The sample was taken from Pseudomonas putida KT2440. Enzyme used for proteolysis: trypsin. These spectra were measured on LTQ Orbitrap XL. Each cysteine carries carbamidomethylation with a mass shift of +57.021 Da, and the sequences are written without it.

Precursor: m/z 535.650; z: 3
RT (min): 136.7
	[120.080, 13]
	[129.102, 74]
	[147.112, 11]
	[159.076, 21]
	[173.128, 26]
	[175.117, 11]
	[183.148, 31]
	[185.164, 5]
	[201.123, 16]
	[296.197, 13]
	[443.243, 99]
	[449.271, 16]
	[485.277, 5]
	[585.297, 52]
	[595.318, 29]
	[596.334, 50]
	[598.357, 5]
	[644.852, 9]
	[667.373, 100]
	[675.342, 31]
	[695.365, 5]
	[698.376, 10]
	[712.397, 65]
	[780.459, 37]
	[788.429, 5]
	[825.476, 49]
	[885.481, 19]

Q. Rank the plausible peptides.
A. KVGEALNLLAFSSKK (near certain)

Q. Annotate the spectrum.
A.
667.373	y6
129.102	y1-H2O
712.397	b7
596.334	y5
825.476	b8
780.459	y7
449.271	y4
120.080	Imm-F
147.112	y1
598.357	b6
695.365	b7-NH3
485.277	b5

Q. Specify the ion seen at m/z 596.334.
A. For m/z 596.334, the assignment is y5: the last 5 residues (FSSKK), charge 1+.

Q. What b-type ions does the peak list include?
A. b5, b6, b7 and b8.